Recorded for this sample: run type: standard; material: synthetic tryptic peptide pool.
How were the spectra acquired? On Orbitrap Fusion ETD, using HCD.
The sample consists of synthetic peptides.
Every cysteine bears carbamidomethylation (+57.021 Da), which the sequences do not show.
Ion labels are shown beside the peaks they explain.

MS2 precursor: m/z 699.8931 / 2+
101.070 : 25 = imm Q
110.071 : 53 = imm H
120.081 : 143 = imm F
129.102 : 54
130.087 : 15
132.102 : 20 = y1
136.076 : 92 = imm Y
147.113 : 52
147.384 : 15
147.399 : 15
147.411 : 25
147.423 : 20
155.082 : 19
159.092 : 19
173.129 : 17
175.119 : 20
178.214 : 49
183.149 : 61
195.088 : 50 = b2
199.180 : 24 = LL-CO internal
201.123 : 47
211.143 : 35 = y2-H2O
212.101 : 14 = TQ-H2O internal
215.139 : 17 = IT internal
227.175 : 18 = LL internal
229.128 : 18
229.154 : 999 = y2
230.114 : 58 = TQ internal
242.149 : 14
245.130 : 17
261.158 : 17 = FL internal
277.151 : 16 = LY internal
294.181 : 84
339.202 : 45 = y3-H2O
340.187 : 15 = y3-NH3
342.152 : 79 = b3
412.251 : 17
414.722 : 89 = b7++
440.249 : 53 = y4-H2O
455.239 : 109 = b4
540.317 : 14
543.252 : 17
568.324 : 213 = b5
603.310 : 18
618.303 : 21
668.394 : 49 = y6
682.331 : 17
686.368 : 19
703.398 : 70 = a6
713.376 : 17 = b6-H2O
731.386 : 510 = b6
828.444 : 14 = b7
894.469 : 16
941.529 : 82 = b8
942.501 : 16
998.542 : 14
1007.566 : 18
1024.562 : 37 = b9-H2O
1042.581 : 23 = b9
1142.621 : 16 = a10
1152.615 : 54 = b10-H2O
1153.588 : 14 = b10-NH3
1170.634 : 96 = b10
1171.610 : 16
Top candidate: GHFLLYPITQPL
Posterior probability: 99%
Mods: none | Molecular formula: C69H103N15O16 | Error: +0.7 ppm | Matched intensity: 81% | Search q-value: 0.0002 | Termini: one end was not made by the enzyme